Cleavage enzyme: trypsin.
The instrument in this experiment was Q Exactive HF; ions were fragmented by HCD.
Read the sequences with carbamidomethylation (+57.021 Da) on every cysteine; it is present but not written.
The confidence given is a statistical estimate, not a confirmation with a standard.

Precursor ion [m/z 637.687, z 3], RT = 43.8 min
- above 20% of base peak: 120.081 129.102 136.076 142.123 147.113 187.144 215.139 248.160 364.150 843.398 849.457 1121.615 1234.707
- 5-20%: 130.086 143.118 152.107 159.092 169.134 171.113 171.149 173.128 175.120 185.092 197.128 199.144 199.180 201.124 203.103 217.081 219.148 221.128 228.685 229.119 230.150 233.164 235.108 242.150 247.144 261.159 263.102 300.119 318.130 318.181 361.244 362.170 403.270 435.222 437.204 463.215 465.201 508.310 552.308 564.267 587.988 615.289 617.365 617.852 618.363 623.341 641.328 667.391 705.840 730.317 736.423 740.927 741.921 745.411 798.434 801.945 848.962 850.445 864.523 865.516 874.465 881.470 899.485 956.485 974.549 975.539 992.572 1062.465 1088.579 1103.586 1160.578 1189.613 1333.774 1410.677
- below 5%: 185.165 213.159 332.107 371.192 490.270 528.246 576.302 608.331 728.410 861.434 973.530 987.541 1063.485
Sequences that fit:
1. ITTDFVLEQKLDFITK, probability 0.99
Mods: none | Chemical formula: C89H143N19O27 | Calculated mass: 1910.0401 Da | Explained intensity: 64% | Backbone bonds with an ion: 15 of 15
Peak annotations:
147.113: y1
248.160: y2
361.244: y3
508.310: y4
623.341: y5
736.423: y6
864.523: y7
992.572: y8
1121.615: y9
1234.707: y10
617.852: y10 2+
1333.774: y11
667.391: y11 2+
740.927: y12 2+
798.434: y13 2+
848.962: y14 2+
899.485: y15 2+
215.139: b2
129.102: y1-H2O
130.086: y1-NH3
230.150: y2-H2O
975.539: y8-NH3
552.308: y9-H2O 2+
197.128: b2-H2O
874.465: b15-NH3 2+
187.144: a2
185.092: int(TT-H2O)
185.165: int(VL-CO)
201.124: int(LD-CO)
203.103: int(TT)
213.159: int(VL)
217.081: int(TD)
219.148: int(FV-CO)
229.119: int(LD)
233.164: int(FI-CO)
235.108: int(DF-CO)
247.144: int(FV)
261.159: int(FI)
263.102: int(DF)
300.119: int(TTD-H2O)
318.130: int(TTD)
362.170: int(DFV)
364.150: int(TDF)
371.192: int(LEQ)
463.215: int(TDFV)
465.201: int(TTDF)
120.081: F immonium
849.457: y14 2+ M+1